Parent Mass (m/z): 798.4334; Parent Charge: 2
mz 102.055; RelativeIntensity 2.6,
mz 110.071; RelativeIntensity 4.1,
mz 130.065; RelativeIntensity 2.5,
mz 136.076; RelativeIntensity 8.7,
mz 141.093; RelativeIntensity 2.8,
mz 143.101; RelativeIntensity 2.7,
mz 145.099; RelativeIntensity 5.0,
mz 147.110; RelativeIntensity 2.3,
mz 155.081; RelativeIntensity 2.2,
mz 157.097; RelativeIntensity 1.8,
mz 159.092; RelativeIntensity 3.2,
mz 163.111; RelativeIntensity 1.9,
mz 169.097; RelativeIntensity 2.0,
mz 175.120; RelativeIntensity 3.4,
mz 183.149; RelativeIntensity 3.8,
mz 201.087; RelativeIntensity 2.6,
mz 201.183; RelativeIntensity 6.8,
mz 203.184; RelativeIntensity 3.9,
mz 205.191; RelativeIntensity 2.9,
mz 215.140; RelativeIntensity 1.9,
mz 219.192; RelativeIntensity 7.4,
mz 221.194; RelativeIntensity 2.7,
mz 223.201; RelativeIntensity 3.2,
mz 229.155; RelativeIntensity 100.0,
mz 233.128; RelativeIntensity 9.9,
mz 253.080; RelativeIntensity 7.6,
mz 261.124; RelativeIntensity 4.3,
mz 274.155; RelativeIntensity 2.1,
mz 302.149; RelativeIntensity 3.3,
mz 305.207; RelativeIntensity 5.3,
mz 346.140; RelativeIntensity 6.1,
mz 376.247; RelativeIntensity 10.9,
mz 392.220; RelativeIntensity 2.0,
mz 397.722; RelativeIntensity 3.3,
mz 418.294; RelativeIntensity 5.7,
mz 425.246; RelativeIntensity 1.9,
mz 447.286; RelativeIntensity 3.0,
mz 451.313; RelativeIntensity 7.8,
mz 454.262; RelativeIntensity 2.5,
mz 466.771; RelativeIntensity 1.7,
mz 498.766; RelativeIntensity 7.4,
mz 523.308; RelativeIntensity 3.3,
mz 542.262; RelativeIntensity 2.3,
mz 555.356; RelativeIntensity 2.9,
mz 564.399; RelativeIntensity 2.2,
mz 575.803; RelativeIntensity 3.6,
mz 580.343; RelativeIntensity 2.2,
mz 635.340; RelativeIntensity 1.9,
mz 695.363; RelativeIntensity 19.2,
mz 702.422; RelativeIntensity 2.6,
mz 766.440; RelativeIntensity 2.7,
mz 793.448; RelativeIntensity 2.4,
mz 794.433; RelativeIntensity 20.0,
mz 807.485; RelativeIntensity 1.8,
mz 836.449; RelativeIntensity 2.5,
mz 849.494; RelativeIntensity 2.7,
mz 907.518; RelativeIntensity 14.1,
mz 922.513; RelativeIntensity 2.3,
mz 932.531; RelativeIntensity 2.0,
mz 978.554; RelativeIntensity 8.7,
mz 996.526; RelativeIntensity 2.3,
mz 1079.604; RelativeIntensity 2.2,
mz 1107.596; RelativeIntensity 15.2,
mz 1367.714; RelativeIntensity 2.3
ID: [iTRAQ8plex]-AFGDVIAEPYPL
Estimated probability: 99%
Chemical formula: C69[13C]7H114N15[15N]O21
Precursor error: -1.7 ppm
Backbone bonds with an ion: 9 of 11
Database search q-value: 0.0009
Termini: one end was not made by the enzyme
Order taken from the database: F2-G3, P11-L12
Labelled peaks: y2 (229.155), y3 (392.220), b1 (376.247), b3 (580.343), b4 (695.363), b5 (794.433), b6 (907.518), b7 (978.554), b8 (1107.596), b10 (1367.714), a5 (766.440), a8 (1079.604), int. AE (201.087), int. PY-CO (233.128), int. PY (261.124), imm. E (102.055), imm. Y (136.076)

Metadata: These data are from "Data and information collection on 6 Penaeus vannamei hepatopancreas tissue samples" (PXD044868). Sample organism: Penaeus vannamei. The sample: material: hepatopancreas; treatment: white spot syndrome virus infection; time: 12 h post infection. Cleaved with trypsin. Data were collected on Q Exactive HF.